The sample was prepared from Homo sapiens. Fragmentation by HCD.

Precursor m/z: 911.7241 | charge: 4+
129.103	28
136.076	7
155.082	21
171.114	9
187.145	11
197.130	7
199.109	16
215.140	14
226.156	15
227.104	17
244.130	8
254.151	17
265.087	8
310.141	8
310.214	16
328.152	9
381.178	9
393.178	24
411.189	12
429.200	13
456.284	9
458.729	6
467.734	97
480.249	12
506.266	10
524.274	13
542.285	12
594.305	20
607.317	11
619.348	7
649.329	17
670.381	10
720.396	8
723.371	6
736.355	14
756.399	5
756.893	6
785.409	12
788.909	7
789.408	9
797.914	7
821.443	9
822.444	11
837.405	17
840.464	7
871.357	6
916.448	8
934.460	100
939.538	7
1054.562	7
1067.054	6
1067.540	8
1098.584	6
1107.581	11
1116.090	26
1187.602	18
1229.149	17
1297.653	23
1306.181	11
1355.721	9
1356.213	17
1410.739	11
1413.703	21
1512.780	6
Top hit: LTLVFEHVDQDLTTYLDKVPEPGVPTETIKDM [high]
PTMs: none
Chemical formula: C164H259N37O54S
Error: +8.1 ppm
Matched intensity: 84%
Source protein: Cyclin-dependent kinase 6 (CDK6, Q00534)
Residues: 94-125
Organism: Homo sapiens
Measured neutral mass: 3642.867 Da
Ion assignments:
Y immonium: 136.076
internal-PG: 155.082
internal-PT-CO: 171.114
a2+: 187.145
b2-H2O+: 197.130
internal-PT: 199.109
b2+: 215.140
internal-PE: 227.104
internal-DK: 244.130
internal-PGV: 254.151
y2+: 265.087
internal-PTE-H2O: 310.141
b3-H2O+: 310.214
internal-PTE: 328.152
internal-PEPG: 381.178
y3+: 393.178
internal-PTET: 429.200
internal-LDKV: 456.284
y8-H2O++: 458.729
y8++: 467.734
internal-PEPGV: 480.249
y4+: 506.266
internal-PTETI: 542.285
y11++: 594.305
y5+: 607.317
b11++: 649.329
internal-PTETIK: 670.381
y6+: 736.355
b13++: 756.399
y14++: 756.893
b14-H2O++: 797.914
b7-H2O+: 822.444
y7+: 837.405
b7+: 840.464
y8-H2O+: 916.448
y8+: 934.460
b8+: 939.538
b9+: 1054.562
y19++: 1067.054
b19-NH3++: 1107.581
b19++: 1116.090
y11+: 1187.602
b21++: 1229.149
b11+: 1297.653
b23++: 1306.181
b24++: 1355.721
b24++ isotope: 1356.213
b12+: 1410.739
y13+: 1413.703
y14+: 1512.780